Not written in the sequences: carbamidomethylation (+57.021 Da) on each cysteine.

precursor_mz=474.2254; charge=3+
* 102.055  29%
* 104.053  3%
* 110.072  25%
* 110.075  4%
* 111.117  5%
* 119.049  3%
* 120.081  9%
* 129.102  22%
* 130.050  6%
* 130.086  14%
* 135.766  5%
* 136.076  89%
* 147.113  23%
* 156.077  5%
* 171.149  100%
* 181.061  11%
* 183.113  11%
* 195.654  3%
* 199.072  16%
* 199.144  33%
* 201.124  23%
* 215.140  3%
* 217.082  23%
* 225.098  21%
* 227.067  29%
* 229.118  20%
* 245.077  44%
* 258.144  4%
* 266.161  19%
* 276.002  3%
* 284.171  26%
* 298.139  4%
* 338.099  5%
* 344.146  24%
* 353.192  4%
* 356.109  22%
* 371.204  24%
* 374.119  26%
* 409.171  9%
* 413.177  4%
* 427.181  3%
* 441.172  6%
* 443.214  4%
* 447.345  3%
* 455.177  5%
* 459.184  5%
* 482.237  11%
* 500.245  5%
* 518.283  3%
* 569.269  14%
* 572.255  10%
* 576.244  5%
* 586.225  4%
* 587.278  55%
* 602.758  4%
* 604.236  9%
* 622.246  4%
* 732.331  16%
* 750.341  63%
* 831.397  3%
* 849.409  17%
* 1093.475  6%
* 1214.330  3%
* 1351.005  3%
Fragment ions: {"147.11": "y1", "284.17": "y2", "371.20": "y3", "500.25": "y4", "587.28": "y5", "750.34": "y6", "849.41": "y7", "1093.48": "y9", "199.14": "b2", "443.21": "b4", "572.26": "b5", "129.10": "y1-18", "130.09": "y1-17", "266.16": "y2-18", "353.19": "y3-18", "482.24": "y4-18", "569.27": "y5-18", "732.33": "y6-18", "831.40": "y7-18", "602.76": "y10-18(2+)", "171.15": "a2", "199.07": "SE-18 internal", "201.12": "VE-28 internal", "217.08": "SE internal", "225.10": "SH internal", "227.07": "ED-18 internal", "229.12": "VE internal", "245.08": "ED internal", "344.15": "VED internal", "356.11": "EDE-18 internal", "374.12": "EDE internal", "441.17": "SESH internal", "102.06": "Imm-E", "110.07": "Imm-H", "136.08": "Imm-Y"}
Sequences that fit:
* VVEDEVYSESHK (confidence 0.99)
Modified residues: none; Molecular formula: C61H93N15O24; Theoretical neutral mass: 1419.6518 Da; Precursor error: +1.8 ppm; Matched intensity: 86%; Cleavages seen: 10 of 11; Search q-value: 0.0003; Protein match: RCC1-like G exchanging factor-like protein (Rcc1l, Q9CYF5); Protein's organism: Mus musculus

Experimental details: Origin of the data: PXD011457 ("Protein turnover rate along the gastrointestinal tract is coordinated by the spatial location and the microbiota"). organism=Mus musculus. The study measures protein turnover and expression of intestinal epithelial cell proteins in mice by in vivo stable isotope labelling over time. Five intestinal segments are compared, and germ-free mice are compared with conventionally raised mice. Conditions of this sample: fraction: SAX fraction pH 3. Cleaved with trypsin. The spectra were recorded with HCD fragmentation.